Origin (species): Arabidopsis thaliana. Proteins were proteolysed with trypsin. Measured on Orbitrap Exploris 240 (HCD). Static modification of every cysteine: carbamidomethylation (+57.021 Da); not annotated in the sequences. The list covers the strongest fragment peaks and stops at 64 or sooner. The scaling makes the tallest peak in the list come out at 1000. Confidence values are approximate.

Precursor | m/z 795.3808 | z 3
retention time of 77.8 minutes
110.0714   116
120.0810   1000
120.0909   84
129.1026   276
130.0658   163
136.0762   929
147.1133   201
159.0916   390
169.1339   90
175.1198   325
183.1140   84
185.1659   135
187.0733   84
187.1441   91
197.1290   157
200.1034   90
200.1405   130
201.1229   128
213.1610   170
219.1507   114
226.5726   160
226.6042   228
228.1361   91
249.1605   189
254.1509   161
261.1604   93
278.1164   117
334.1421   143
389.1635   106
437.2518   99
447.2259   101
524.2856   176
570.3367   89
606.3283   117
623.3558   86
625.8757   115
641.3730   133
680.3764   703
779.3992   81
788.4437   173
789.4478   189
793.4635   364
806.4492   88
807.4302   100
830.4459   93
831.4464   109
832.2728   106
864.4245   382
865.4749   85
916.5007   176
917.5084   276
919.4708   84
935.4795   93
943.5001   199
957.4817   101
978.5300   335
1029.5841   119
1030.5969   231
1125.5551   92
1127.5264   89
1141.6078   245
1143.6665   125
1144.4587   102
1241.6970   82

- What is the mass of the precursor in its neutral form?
  Subtract 1.00728 from the m/z and multiply the result by 3: 2383.121 Da.

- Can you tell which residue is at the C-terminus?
  Arginine, i.e. R.

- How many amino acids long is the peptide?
  Residue count: 21.

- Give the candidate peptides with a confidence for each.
  WDGDDQDLAQVYNALGVSYVR
ID confidence: 99%

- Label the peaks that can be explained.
  136.0762: immonium Y
159.0916: immonium W
175.1198: y1
437.2518: y3
524.2856: y4
606.3283: y5-NH3
623.3558: y5
680.3764: y6
793.4635: y7
832.2728: b7
978.5300: y9
1141.6078: y10
1144.4587: b10